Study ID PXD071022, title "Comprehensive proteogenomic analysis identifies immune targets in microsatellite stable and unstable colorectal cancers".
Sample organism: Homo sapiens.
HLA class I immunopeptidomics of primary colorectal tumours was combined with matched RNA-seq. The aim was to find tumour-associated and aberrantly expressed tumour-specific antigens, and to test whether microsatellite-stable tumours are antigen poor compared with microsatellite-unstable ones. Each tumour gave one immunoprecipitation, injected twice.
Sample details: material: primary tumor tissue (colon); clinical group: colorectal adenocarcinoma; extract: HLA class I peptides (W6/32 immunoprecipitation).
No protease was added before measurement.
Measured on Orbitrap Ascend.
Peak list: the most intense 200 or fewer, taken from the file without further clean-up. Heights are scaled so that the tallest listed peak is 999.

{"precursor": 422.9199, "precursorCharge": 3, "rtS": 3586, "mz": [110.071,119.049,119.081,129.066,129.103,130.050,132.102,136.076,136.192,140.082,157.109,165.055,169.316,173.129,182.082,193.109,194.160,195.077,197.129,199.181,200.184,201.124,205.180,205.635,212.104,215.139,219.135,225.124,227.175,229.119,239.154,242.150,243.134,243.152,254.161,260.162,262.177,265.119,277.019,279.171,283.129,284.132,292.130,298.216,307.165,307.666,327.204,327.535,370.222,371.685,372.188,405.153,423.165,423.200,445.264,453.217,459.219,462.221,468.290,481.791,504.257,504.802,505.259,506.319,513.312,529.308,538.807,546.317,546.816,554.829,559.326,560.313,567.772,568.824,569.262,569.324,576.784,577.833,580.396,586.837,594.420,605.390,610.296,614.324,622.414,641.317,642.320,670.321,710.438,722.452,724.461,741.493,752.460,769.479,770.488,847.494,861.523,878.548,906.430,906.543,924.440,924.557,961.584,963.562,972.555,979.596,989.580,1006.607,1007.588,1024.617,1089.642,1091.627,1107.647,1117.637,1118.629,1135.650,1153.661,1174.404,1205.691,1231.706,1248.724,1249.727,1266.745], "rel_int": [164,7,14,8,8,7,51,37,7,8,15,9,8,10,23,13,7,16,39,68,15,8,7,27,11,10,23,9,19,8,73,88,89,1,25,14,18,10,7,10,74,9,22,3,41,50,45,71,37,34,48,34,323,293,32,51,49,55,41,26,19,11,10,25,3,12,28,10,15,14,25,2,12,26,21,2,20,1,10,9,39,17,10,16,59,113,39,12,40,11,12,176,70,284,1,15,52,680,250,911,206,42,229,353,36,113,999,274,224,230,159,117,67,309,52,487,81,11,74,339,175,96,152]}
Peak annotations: y1+ 132.10, y2+ 260.16, b2+ 254.16, b3++ 205.64, b4++ 262.18, b5+ 622.41, b6+ 769.48, b7+ 906.54, b8+ 1007.59, b9+ 1135.65, y2-H2O+ 242.15, y2-NH3+ 243.13, y9-H2O++ 546.82, b4-NH3+ 506.32, b5-NH3+ 605.39, b6-NH3+ 752.46, b7-NH3++ 445.26, b8-H2O+ 989.58, b9-H2O+ 1117.64, b9-H2O++ 559.33, a5+ 594.42, a6+ 741.49, a7+ 878.55, a8+ 979.60, a9+ 1107.65, p+ 1266.75, immonium H 110.07, y2-H2O+ iso1 243.15, b6+ iso1 770.49
Likeliest peptide: RPRLVFHTQL (99%)
Chemical formula: C58H95N19O13
Calculated monoisotopic mass: 1265.7357 Da
Precursor error: +1.7 ppm
Bonds covered: 8 of 9